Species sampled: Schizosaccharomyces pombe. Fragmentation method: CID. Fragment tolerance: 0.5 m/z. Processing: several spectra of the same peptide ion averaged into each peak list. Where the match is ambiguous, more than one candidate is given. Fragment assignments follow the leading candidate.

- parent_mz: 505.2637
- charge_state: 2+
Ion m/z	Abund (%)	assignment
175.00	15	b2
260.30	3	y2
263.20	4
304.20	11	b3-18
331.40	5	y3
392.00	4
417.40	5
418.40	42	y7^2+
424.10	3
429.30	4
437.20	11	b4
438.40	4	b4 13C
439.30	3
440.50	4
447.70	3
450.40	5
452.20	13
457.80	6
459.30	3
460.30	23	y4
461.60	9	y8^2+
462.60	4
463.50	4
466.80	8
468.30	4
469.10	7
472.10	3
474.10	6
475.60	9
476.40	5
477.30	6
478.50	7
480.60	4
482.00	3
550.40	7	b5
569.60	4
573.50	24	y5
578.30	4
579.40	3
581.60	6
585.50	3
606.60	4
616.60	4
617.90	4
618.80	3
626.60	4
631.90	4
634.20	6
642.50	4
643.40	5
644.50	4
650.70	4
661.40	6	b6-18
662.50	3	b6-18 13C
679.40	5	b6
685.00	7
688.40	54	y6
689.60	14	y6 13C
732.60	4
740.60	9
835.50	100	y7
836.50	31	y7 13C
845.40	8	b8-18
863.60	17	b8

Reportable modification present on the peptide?
No, none to report.

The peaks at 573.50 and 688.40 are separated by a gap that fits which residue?
gap=114.90; residue=aspartate (D); residue mass=115.03

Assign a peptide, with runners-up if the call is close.
SSFDIEAIK - firm

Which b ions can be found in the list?
b2, b4, b5, b6 and b8.

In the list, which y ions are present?
y2, y3, y4, y5, y6, y7 and y8.